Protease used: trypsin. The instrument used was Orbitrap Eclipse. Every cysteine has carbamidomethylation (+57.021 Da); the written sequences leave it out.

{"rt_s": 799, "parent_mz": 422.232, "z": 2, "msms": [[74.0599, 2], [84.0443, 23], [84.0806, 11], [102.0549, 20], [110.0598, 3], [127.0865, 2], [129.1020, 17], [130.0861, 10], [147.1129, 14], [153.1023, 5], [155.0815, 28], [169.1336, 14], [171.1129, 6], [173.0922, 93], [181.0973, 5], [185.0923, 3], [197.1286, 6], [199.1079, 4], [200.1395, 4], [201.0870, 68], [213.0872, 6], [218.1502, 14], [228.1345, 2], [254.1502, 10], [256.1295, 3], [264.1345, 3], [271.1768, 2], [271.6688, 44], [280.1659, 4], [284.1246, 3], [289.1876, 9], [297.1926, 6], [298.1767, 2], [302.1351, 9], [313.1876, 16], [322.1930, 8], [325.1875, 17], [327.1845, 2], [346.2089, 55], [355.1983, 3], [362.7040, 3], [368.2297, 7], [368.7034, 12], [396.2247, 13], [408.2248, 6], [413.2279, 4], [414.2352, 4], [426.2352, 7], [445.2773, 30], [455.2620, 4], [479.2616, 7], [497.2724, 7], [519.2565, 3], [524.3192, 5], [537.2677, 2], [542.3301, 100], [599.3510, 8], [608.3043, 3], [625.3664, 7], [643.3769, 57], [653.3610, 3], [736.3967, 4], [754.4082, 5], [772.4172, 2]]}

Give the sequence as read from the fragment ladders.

The neutral mass is 842.449 Da for the 2+ precursor at m/z 422.232.

y series, reading in from the C-terminus, initial value water plus a proton (19.018):
y1 147.1129: +128.0951 = K
y2 218.1502: +71.0373 = A
y3 289.1876: +71.0374 = A
y4 346.2089: +57.0213 = G
y5 445.2773: +99.0684 = V
y6 542.3301: +97.0528 = P
y7 643.3769: +101.0468 = T
y8 772.4172: +129.0403 = E
Beyond the last y ion, up to the whole peptide (MH+): 71.04 = A

b ions read from the N-terminal end; the starting point is a proton (1.007):
b2 201.0870: +200.0797 = maybe A + E; order not shown
b3 302.1351: +101.0481 = T

The peptide that matches is AETPVGAAK, with a calculated mass of 842.450 Da.

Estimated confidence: 0.99
Ion assignments:
mz,ion
74.0599,immonium T
84.0443,immonium E-H2O
84.0806,immonium K-NH3
102.0549,immonium E
129.1020,y1-H2O
130.0861,y1-NH3
147.1129,y1
169.1336,PV-CO internal
171.1129,TP-CO internal
173.0922,a2
181.0973,TP-H2O internal
197.1286,PV internal
199.1079,TP internal
200.1395,y2-H2O
201.0870,b2
218.1502,y2
228.1345,VGA internal
254.1502,PVG internal
271.1768,y3-H2O
271.6688,y6++
280.1659,TPV-H2O internal
284.1246,b3-H2O
289.1876,y3
298.1767,TPV internal
302.1351,b3
313.1876,y7-H2O++
322.1930,y7++
325.1875,PVGA internal
346.2089,y4
355.1983,TPVG internal
396.2247,PVGAA internal
413.2279,p-H2O++
445.2773,y5
537.2677,b6-H2O
542.3301,y6
608.3043,b7-H2O
625.3664,y7-H2O
643.3769,y7
754.4082,y8-H2O
772.4172,y8